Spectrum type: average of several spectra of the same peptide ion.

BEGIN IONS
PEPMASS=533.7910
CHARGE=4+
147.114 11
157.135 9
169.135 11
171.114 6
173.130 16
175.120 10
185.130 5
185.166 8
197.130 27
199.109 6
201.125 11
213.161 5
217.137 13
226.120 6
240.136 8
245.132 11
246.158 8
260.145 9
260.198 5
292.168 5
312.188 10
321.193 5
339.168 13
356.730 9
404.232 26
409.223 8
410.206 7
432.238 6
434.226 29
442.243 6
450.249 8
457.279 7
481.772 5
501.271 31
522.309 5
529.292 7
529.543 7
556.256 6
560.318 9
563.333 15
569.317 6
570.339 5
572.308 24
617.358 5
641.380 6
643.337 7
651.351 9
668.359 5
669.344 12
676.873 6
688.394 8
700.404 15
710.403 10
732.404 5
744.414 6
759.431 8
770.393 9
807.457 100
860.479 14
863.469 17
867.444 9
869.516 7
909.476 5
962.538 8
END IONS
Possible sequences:
#1 QLNALEKEMIVYKAPQEK: confident, 99%
Modifications: none
Theoretical neutral mass: 2131.1347 Da
Cleavages seen: 9 of 17
From protein: Thiol:disulfide interchange protein DsbC (dsbC, P0AEG6)
Location: 90-107
Order taken from the database: Q1-A4, L5-E6, E8-I10, P15-E17
Peak labels: [(147.114, "y1"), (157.135, "internal AL-CO"), (185.130, "internal AL"), (185.166, "internal IV-CO"), (213.161, "internal IV"), (217.137, "internal MI-CO"), (226.120, "internal PQ"), (245.132, "internal MI"), (292.168, "internal YK"), (339.168, "b3-NH3"), (409.223, "b4-H2O"), (410.206, "b4-NH3"), (432.238, "y7^2"), (481.772, "y8^2"), (501.271, "y4"), (522.309, "b5-H2O"), (529.292, "p-H2O^4"), (529.543, "p-NH3^4"), (569.317, "y14^3"), (572.308, "y5"), (651.351, "b6-H2O"), (668.359, "y11^2"), (700.404, "y6"), (732.404, "y12^2"), (863.469, "y7"), (909.476, "b8-NH3"), (962.538, "y8")]

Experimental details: The sample was prepared from Escherichia coli. MS2 fragmentation method: HCD.